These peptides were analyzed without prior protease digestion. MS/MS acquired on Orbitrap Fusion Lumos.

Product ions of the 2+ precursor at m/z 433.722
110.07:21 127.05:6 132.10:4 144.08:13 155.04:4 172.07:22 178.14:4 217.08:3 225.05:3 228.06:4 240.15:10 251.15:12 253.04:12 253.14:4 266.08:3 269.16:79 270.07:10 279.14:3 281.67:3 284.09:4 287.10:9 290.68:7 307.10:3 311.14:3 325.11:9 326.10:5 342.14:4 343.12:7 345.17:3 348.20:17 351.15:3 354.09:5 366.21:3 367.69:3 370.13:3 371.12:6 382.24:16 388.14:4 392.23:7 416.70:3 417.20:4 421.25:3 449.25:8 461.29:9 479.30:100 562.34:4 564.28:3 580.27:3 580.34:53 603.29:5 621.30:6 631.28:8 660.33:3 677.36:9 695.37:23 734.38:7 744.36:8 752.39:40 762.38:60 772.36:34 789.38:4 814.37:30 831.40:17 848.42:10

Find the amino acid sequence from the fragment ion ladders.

The precursor is at m/z 433.722, its charge is 2+, and its neutral mass is 865.429 Da.

y series, read from the C-terminus, beginning at water plus a proton (19.018):
y1 132.10: +113.08 = L/I
y2 269.16: +137.06 = H
y3 382.24: +113.08 = L/I
y4 479.30: +97.06 = P
y5 580.34: +101.04 = T
y6 695.37: +115.03 = D
y7 752.39: +57.02 = G
Step from the last y ion to MH+: 114.05 = N

Starting from a proton (1.007), the b series reads from the N-terminus:
b2 172.07: +171.06 = a gap that may be G + N (this step gives no order)
b3 287.10: +115.03 = D
b4 388.14: +101.04 = T

NGDTPLHL, calculated mass 865.429 Da, is the peptide that was matched. The mass differences alone cannot distinguish L from I.

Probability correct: 99%
Labelled peaks:
* 132.10 = y(1)
* 269.16 = y(2)
* 382.24 = y(3)
* 479.30 = y(4)
* 240.15 = y(4)^2
* 580.34 = y(5)
* 290.68 = y(5)^2
* 695.37 = y(6)
* 752.39 = y(7)
* 172.07 = b(2)
* 287.10 = b(3)
* 388.14 = b(4)
* 251.15 = y(2)-H2O
* 461.29 = y(4)-H2O
* 562.34 = y(5)-H2O
* 281.67 = y(5)-H2O^2
* 677.36 = y(6)-H2O
* 734.38 = y(7)-H2O
* 367.69 = y(7)-H2O^2
* 155.04 = b(2)-NH3
* 270.07 = b(3)-NH3
* 370.13 = b(4)-H2O
* 371.12 = b(4)-NH3
* 580.27 = b(6)-H2O
* 144.08 = a(2)
* 217.08 = int(DT)
* 348.20 = int(PLH)
* 449.25 = int(TPLH)
* 110.07 = imm H